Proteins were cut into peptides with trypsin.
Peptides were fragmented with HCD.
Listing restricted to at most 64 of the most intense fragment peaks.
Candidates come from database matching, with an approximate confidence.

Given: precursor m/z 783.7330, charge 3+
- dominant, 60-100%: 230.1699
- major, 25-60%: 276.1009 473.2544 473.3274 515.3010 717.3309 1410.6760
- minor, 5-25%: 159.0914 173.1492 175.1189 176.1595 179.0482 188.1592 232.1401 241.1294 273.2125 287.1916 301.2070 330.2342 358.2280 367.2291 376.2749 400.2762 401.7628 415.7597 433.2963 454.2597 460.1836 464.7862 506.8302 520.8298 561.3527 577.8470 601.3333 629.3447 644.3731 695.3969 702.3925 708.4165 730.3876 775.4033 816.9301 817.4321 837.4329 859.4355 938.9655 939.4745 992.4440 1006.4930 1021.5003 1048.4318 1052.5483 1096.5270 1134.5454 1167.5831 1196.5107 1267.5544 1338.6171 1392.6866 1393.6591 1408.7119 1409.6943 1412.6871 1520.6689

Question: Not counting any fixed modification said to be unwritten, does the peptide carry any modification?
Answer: Yes, the peptide is modified: a TMT 6/10/11-plex tag on the N-terminus, a TMT 6/10/11-plex tag on K3 and carbamidomethylation on C16.

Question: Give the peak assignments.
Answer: 179.0482 y1; 230.1699 tag ion; 276.1009 y2; 330.2342 a1; 358.2280 b1; 415.7597 b3^2; 460.1836 y4; 473.2544 b2; 520.8298 b5^2; 577.8470 b6^2; 717.3309 y6; 816.9301 b10^2; 817.4321 b10^2 M+1; 938.9655 y14^2; 1048.4318 y9

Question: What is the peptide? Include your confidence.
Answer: {"[TMT6plex]-QDK[TMT6plex]PINFSEDTRPSPC[Carbamidomethyl]": "99%"}